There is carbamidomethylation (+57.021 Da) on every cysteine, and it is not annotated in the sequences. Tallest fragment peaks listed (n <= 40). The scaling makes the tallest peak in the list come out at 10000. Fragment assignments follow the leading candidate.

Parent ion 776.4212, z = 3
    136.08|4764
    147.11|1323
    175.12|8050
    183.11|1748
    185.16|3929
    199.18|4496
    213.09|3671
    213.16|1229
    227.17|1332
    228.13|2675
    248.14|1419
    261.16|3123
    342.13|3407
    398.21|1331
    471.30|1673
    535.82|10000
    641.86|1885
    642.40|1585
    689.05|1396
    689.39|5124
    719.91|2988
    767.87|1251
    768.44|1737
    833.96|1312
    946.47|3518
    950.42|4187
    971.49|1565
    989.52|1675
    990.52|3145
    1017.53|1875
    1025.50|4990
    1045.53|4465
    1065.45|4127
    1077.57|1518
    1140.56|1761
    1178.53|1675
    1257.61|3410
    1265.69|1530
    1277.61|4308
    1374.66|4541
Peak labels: y1 +R (175.12), y8^2 (471.30), y9^2 +E (535.82), y11^2 +PD (641.86), y13^2 +GV (719.91), y15^2 +DI (833.96), y18^3 +REI (689.05), b8 (946.47), b9 +V (1045.53), b11 +PD (1257.61), y11-NH3 (1265.69), a9 (1017.53), internal PDE (342.13)
Plausible peptides: {"FDREIDIGVPDEVGRLEVLR": 0.90}
Mods: none | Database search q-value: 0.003 | Precursor neutral mass: 2326.242 Da | Residues whose order the peaks leave open: F1-D2, R3-I5, D6-I7, P10-D11, V13-L19

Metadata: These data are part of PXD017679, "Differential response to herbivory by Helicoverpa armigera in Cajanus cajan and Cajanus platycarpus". The analysed material came from Cajanus cajan. Sample conditions: material: leaf. Cleaved with trypsin. Acquired on Q Exactive HF.